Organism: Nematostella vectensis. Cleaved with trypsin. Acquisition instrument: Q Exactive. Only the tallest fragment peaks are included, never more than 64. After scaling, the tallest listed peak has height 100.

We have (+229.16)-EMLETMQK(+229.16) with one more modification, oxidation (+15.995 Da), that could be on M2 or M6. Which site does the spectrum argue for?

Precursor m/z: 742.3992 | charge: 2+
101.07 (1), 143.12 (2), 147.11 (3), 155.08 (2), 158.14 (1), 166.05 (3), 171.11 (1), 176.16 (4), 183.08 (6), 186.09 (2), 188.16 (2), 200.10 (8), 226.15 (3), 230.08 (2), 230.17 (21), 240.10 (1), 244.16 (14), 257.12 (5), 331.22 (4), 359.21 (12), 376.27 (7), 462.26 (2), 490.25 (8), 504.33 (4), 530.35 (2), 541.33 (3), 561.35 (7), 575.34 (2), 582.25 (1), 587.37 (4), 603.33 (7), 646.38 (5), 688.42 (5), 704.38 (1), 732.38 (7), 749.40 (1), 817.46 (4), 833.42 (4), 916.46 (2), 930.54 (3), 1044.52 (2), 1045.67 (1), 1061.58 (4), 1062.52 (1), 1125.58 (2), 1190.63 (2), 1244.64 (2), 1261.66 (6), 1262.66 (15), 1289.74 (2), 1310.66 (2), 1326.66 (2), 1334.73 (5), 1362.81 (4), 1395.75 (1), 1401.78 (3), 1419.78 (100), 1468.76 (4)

Site = M6; peptide = (+229.16)-EMLETM(+15.99)QK(+229.16). M6, not M2, is consistent with b2 at 490.25, b3 at 603.33 and b4 at 732.38.

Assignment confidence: almost certain, 99%
Explained peaks: 101.07 is imm Q, 230.17 is intact tag, 331.22 is a1, 359.21 is b1, 376.27 is y1, 462.26 is a2, 490.25 is b2, 504.33 is y2, 575.34 is a3, 587.37 is y3-CH4SO, 603.33 is b3, 704.38 is a4, 732.38 is b4, 817.46 is y5-CH4SO, 833.42 is b5, 916.46 is b6-CH4SO, 930.54 is y6-CH4SO, 1044.52 is b7-CH4SO, 1061.58 is y7-CH4SO, 1125.58 is y7